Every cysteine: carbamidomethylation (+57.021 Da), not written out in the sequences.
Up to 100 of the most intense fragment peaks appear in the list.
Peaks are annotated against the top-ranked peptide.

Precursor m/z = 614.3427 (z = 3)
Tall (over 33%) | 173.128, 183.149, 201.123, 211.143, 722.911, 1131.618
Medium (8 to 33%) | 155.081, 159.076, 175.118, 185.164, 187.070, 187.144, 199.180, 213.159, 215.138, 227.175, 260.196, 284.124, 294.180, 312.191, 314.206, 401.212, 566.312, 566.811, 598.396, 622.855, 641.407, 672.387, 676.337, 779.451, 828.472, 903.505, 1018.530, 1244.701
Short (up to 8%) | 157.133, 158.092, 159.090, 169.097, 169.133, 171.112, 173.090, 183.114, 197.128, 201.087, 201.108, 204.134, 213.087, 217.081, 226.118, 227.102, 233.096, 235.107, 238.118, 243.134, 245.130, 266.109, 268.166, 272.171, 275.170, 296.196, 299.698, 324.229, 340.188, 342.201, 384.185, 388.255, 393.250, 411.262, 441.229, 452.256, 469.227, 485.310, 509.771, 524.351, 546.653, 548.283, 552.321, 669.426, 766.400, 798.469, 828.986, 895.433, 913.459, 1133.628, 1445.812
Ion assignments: 260.196: y2 +LK | 388.255: y3 +Q | 485.310: y4 +P | 641.407: y5 +R | 903.505: y7 +FD | 452.256: y7++ | 1018.530: y8 +D | 509.771: y8++ | 1131.618: y9 +L | 566.312: y9++ | 1244.701: y10 +I | 622.855: y10++ | 672.387: y11++ +V | 722.911: y12++ +T | 779.451: y13++ +I | 552.321: y14+++ +P | 187.070: b2 +DA | 284.124: b3 +P | 159.076: a2 | 294.180: PIT-H2O internal | 296.196: ITV-H2O internal | 312.191: PIT internal | 314.206: ITV internal | 342.201: ILD internal | 411.262: PITV internal
Possible identities: {"DAPITVILDFDRPQLK": 0.99}
Formula: C84H137N21O25
Calculated monoisotopic mass: 1840.0094 Da
Bonds covered: 12 of 15
Protein match: Orc1-like AAA ATPase domain-containing protein (SPOA0203, Q5LL26)
Organism: Ruegeria pomeroyi
Observed mass: 1840.006 Da
Apparently also in the isolation window: TIETPLEEMEAPILAGK (3+, m/z 614.66): 204.134: y2 | 215.138: b2 | 275.170: y3 | 598.396: y6 | 669.426: y7 | 798.469: y8

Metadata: The study's record names Alteromonas macleodii and Ruegeria pomeroyi DSS-3. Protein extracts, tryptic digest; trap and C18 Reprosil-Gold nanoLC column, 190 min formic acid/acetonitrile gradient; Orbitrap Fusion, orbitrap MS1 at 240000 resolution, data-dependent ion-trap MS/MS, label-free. Conditions of this sample: strain: DSS-3; material: cells; medium: acetate. The digestion used trypsin. The instrument in this experiment was Orbitrap Fusion.